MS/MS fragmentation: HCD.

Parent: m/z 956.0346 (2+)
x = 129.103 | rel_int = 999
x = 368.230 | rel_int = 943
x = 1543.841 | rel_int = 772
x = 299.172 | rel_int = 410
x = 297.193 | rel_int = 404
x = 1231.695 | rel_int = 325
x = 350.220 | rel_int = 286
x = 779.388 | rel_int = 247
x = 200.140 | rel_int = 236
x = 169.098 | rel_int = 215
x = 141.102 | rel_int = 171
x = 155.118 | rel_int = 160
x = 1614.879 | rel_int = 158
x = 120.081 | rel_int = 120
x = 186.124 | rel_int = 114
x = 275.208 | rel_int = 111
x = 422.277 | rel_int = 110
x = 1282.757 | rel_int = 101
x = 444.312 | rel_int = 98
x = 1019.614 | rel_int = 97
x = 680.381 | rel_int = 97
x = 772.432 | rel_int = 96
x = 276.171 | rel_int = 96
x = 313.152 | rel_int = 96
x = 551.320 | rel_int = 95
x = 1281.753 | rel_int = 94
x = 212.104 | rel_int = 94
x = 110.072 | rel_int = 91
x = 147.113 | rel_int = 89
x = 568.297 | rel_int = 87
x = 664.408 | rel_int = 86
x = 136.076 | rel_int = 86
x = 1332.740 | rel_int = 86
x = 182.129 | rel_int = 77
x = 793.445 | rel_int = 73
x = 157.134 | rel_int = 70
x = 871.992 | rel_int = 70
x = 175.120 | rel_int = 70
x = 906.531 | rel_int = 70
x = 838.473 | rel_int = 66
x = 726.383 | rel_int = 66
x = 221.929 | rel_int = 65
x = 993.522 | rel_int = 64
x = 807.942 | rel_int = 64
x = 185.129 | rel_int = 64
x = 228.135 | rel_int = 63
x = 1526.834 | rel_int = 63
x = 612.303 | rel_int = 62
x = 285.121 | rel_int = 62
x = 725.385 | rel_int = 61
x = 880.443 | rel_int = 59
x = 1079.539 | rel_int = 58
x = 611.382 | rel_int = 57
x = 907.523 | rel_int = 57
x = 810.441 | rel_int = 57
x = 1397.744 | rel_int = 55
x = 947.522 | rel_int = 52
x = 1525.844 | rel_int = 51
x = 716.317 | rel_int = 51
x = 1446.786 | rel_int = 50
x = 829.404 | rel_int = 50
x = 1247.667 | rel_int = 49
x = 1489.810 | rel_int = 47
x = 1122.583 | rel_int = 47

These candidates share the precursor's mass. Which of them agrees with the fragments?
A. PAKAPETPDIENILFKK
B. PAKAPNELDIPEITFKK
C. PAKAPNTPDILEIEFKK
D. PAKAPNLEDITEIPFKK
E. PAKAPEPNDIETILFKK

Answer: C

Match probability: 99%
Peak identities: 147.11 y1, 275.21 y2, 422.28 y3, 551.32 y4, 664.41 y5, 793.45 y6, 906.53 y7, 1019.61 y8, 1231.70 y10, 1332.74 y11, 1446.79 y12, 1543.84 y13, 1614.88 y14, 807.94 y14 2+, 871.99 y15 2+, 169.10 b2, 297.19 b3, 368.23 b4, 1247.67 b12, 129.10 y1-H2O, 350.22 b4-H2O, 141.10 a2, 947.52 p-NH3 2+, 200.14 int AK, 212.10 int PN, 276.17 int FK, 313.15 int PNT, 568.30 int PDILE, 120.08 imm F